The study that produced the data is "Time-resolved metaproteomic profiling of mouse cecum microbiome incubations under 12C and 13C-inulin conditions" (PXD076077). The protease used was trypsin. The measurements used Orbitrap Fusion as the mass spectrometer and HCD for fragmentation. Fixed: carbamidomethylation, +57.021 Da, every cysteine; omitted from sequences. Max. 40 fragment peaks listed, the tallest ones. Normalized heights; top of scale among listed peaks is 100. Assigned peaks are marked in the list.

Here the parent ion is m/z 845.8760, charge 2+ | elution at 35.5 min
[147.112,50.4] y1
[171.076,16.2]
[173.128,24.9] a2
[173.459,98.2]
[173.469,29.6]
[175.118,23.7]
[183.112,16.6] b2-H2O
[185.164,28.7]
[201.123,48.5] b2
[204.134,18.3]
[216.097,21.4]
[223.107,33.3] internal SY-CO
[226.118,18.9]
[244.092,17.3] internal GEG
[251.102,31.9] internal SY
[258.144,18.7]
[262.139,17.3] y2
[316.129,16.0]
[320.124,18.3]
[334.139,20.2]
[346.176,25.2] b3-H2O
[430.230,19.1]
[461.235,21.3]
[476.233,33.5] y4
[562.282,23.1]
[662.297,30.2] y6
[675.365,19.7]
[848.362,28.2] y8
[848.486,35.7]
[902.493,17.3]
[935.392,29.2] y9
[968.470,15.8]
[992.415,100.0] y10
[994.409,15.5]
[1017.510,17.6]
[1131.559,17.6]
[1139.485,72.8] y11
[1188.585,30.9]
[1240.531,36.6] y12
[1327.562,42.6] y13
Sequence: LSYSTFGSGEGEDVDK
Confidence: 0.99
Other contenders: none
Mods: none | Formula: C72H107N17O30 | Calculated monoisotopic mass: 1689.7370 Da | Precursor error: +0.3 ppm | Explained intensity: 53% | Bond coverage: 11 of 15 | Termini: one end was not made by the enzyme